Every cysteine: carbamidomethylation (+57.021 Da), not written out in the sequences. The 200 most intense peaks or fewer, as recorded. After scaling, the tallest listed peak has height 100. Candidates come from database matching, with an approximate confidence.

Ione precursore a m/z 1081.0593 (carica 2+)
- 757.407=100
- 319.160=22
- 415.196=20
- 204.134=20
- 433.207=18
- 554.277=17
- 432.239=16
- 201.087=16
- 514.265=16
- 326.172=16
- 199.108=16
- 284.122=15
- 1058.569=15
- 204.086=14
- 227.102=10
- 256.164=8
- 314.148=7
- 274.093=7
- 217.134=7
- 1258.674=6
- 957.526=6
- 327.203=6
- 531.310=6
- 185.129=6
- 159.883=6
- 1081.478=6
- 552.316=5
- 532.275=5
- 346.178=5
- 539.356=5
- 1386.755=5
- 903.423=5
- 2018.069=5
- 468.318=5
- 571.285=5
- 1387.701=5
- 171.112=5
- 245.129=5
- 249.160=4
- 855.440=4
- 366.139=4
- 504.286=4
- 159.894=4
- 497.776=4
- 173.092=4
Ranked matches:
* TPFSVGWQTVTTVPEVIDGK [very strong, 99%]
Modified residues: none
Chemical formula: C99H153N23O31
Monoisotopic mass: 2160.1103 Da
Precursor mass error: -2.9 ppm
Matched intensity: 72%
Organism: Homo sapiens
Measured neutral mass: 2160.104 Da
What each peak is: 204.13 -> y2, 319.16 -> y3, 432.24 -> y4, 531.31 -> y5, 757.41 -> y7, 957.53 -> y9, 1058.57 -> y10, 1258.67 -> y12, 1386.76 -> y13, 199.11 -> b2, 346.18 -> b3, 433.21 -> b4, 532.28 -> b5, 903.42 -> b8, 415.20 -> b4-H2O, 514.27 -> b5-H2O, 571.29 -> b6-H2O, 1387.70 -> b13-NH3, 171.11 -> a2, 217.13 -> internal PF-CO, 227.10 -> internal PE, 245.13 -> internal PF, 326.17 -> internal VPE, 554.28 -> internal PEVID

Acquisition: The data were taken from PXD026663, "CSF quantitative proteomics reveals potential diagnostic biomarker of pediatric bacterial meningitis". The analysed material came from Homo sapiens. Proteolysis: trypsin. MS/MS acquired on Q Exactive. Fragment m/z values are singly charged equivalents where a charge could be assigned, and as recorded otherwise.